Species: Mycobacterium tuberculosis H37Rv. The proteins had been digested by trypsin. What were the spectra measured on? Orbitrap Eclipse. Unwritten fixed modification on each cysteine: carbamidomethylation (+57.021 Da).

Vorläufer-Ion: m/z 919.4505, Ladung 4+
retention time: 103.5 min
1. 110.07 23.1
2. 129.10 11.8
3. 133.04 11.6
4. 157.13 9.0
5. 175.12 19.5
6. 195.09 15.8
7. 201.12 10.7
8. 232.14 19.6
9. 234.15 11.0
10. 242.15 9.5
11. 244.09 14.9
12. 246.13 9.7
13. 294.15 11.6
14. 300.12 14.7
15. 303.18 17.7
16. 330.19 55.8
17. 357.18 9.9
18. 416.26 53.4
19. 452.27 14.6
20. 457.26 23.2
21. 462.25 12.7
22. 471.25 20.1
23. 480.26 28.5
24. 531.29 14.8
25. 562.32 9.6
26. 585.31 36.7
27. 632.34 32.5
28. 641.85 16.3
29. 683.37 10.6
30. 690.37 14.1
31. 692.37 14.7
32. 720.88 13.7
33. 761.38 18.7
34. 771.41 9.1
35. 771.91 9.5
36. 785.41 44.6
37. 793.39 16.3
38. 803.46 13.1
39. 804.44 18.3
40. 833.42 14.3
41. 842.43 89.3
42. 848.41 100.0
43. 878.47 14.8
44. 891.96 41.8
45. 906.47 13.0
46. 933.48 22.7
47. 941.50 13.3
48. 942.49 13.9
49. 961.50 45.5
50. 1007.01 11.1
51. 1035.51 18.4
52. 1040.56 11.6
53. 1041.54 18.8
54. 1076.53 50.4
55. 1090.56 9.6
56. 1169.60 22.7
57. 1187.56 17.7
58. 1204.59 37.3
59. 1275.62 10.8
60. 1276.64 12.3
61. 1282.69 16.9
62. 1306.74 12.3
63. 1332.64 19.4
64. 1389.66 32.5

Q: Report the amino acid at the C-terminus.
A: The residue is arginine (R).

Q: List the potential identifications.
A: ALGTHPGGIHVEITGENVTECLGGAQDISETDLAGR (almost certain, 99%)

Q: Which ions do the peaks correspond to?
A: imm. H at 110.07, imm. C(cam) at 133.04, a2 at 157.13, y1 at 175.12, internal VT at 201.12, y2 at 232.14, b3 at 242.15, internal EN at 244.09, y3 at 303.18, internal QDI at 357.18, y4 at 416.26, a5 at 452.27, b5-H2O at 462.25, b10++ at 471.25, b5 at 480.26, y5 at 531.29, b12++ at 585.31, y6 at 632.34, b13++ at 641.85, b14-H2O++ at 683.37, b14++ at 692.37, b15++ at 720.88, y7 at 761.38, b16++ at 785.41, b9 at 804.44, b17-H2O++ at 833.42, b17++ at 842.43, y8 at 848.41, b18++ at 891.96, b19-H2O++ at 933.48, b10 at 941.50, b19++ at 942.49, y9 at 961.50, b20++ at 1007.01, b11 at 1040.56, y10 at 1076.53, b12 at 1169.60, y11-NH3 at 1187.56, y11 at 1204.59, y12 at 1275.62, b13 at 1282.69, y13 at 1332.64, y14 at 1389.66

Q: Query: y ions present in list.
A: y1, y2, y3, y4, y5, y6, y7, y8, y9, y10, y11, y12, y13 and y14.

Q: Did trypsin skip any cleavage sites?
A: No.

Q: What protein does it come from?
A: Phospho-2-dehydro-3-deoxyheptonate aldolase AroG (aroG, O53512), residues 400 to 435.